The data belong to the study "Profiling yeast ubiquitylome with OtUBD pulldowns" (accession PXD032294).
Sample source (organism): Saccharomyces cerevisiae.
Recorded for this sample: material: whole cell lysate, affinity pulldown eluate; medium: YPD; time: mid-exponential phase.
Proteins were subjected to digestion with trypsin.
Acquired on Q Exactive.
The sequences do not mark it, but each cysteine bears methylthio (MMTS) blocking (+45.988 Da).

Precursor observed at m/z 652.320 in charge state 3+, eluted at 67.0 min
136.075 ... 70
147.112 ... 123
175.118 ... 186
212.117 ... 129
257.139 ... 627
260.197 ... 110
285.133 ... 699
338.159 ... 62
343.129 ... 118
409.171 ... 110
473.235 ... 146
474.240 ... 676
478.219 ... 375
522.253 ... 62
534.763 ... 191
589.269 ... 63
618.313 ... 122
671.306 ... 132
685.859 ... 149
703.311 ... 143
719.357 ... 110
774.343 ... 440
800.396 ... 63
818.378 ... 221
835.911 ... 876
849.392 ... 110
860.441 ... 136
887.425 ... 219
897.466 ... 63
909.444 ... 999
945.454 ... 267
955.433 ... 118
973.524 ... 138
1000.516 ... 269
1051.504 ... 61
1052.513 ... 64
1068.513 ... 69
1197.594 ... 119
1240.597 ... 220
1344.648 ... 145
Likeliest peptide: HFANDRVDIIANDQGNR
ID confidence: 99%
Close rivals: none
Formula: C81H127N29O28
Calculated mass: 1953.9405 Da
Intensity explained: 73%
From protein: Heat shock protein SSA1 (SSA1, P10591)
Location: 18-34
Taxon: Saccharomyces cerevisiae
Precursor neutral mass: 1953.938 Da
Specificity: one end was not made by the enzyme
Stretches of unproven order: N4-D5, R6-D8, Q14-N16
Assigned peaks: 175.118 y1, 257.139 a2, 285.133 b2, 338.159 b3-H2O, 474.240 y4, 478.219 b8++, 534.763 b9++, 589.269 y5, 618.313 b11-NH3++, 685.859 y12++, 703.311 y6, 774.343 y7, 800.396 y14++, 835.911 y15++, 887.425 y8, 909.444 y16++, 955.433 b8, 1000.516 y9, 1051.504 b9-NH3, 1052.513 b9-NH3 isotope, 1068.513 b9, 1197.594 y11-NH3